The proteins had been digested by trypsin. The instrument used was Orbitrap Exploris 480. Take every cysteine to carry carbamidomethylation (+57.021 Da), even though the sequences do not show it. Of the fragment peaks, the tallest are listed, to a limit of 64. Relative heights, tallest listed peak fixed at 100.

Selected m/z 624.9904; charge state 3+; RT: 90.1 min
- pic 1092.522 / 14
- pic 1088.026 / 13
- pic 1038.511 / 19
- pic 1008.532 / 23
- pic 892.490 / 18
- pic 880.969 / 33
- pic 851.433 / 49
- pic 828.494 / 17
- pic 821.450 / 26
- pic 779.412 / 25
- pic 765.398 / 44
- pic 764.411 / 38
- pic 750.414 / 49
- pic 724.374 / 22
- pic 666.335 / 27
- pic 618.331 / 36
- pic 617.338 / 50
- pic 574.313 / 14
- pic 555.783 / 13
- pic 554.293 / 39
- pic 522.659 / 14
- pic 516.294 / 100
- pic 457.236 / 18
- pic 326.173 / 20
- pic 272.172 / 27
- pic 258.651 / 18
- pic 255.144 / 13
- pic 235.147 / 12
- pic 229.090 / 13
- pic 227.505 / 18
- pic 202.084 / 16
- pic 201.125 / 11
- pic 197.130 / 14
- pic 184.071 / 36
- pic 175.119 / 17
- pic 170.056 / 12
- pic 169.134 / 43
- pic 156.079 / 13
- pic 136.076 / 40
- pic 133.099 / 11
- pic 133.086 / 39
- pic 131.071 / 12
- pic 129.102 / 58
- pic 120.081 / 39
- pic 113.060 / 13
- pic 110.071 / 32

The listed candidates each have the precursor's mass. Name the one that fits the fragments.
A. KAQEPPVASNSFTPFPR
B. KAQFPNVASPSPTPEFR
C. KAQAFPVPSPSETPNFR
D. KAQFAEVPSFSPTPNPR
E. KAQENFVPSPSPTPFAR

Option A: KAQEPPVASNSFTPFPR.

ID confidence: 99%
Peak labels:
mz,ion
175.119,y1 +R
272.172,y2 +P
516.294,y4 +PF
258.651,y4^2
617.338,y5 +T
764.411,y6 +F
851.433,y7 +S
457.236,b4
554.293,b5 +P
326.173,b6^2 +P
750.414,b7 +V
821.450,b8 +A
255.144,y2-NH3
1092.522,b11-NH3
169.134,internal PV-CO
184.071,internal SN-H2O
197.130,internal PV
202.084,internal SN
120.081,immonium F